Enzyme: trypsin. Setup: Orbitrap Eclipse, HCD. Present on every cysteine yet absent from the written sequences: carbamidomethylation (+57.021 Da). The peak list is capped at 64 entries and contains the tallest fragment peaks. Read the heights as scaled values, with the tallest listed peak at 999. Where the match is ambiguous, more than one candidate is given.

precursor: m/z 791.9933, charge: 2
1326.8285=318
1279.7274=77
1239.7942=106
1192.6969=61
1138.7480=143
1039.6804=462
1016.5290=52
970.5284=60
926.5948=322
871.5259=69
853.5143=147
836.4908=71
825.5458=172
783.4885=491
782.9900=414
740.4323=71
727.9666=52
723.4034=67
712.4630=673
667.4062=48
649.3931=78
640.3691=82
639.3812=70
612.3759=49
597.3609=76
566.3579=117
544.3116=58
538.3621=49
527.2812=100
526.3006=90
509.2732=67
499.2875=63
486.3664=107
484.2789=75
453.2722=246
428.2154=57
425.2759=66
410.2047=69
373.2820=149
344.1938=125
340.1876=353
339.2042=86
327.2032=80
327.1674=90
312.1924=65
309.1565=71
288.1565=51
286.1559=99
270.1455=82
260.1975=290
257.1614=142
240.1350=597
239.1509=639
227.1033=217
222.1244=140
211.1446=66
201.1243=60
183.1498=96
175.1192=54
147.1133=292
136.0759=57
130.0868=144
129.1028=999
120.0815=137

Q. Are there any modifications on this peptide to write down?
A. No reportable modification.

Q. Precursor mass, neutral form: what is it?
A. First m/z − 1.00728, then × 2: 1581.972 Da.

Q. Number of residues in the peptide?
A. Its length is 14 residues.

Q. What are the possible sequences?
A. QKSTVLTIPEIIIK
Confidence: near certain, 99%

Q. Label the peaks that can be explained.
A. 129.1028 [y1-H2O], 130.0868 [y1-NH3], 147.1133 [y1], 183.1498 [internal-IP-CO], 201.1243 [internal-TV], 211.1446 [internal-IP], 227.1033 [internal-PE], 239.1509 [b2-H2O], 240.1350 [b2-NH3], 257.1614 [b2], 260.1975 [y2], 270.1455 [internal-STV-H2O], 288.1565 [internal-STV], 312.1924 [internal-TIP], 327.1674 [b3-NH3], 340.1876 [internal-IPE], 344.1938 [b3], 373.2820 [y3], 425.2759 [internal-LTIP], 428.2154 [b4-NH3], 453.2722 [internal-IPEI], 486.3664 [y4], 526.3006 [b5-H2O], 527.2812 [b5-NH3], 544.3116 [b5], 566.3579 [internal-PEIII], 639.3812 [b6-H2O], 640.3691 [b6-NH3], 712.4630 [y6], 727.9666 [y13++], 740.4323 [b7-H2O], 782.9900 [precursor-H2O++], 783.4885 [precursor-NH3++], 825.5458 [y7], 853.5143 [b8-H2O], 871.5259 [b8], 926.5948 [y8], 1039.6804 [y9], 1138.7480 [y10], 1192.6969 [b11-H2O], 1239.7942 [y11], 1326.8285 [y12]

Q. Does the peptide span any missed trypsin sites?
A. 1 skipped, after K2.

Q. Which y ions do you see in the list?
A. y1, y2, y3, y4, y6, y7, y8, y9, y10, y11, y12 and y13.

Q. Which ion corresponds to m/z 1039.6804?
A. The peak at m/z 1039.6804 belongs to y9, i.e. the last 9 residues (LTIPEIIIK), charge 1+.